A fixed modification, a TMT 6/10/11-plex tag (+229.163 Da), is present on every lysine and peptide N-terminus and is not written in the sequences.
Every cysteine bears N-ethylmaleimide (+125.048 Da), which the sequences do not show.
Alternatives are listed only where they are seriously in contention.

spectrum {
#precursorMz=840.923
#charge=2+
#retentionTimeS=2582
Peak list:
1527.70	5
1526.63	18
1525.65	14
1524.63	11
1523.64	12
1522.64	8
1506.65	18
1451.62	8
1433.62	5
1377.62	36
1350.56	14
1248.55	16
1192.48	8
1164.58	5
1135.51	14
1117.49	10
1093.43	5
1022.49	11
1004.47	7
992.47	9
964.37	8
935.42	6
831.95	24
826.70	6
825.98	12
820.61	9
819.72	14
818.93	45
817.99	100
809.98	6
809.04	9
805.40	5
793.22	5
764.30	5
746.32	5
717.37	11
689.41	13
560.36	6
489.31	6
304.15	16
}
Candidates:
- TGTAEMS[+27.9949]SILEER - 85%
Modified residues: formylation on S7 | Cleavages seen: 10 of 12 | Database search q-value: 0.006 | Protein: ATP synthase F(1) complex subunit alpha, mitochondrial (Atp5f1a, Q03265) | Location: 46-58 | Protein's organism: Mus musculus
Marked peaks:
1377.62  b(11)
831.95  p-H2O++
1506.65  b(12)
1248.55  b(10)
304.15  y(2)
1135.51  b(9)
1350.56  y(12)
689.41  b(5)
1022.49  b(8)
1117.49  b(9)-H2O
992.47  y(8)
1192.48  y(10)
1004.47  b(8)-H2O
935.42  b(7)
489.31  b(3)
560.36  b(4)
746.32  y(6)

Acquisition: The material is from Mus musculus. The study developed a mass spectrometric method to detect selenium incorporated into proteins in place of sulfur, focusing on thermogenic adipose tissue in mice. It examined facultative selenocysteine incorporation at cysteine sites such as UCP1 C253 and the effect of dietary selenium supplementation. Digest: trypsin. The spectra come from LTQ Orbitrap Velos, and fragmentation was by CID. Fragment tolerance: 0.5 m/z.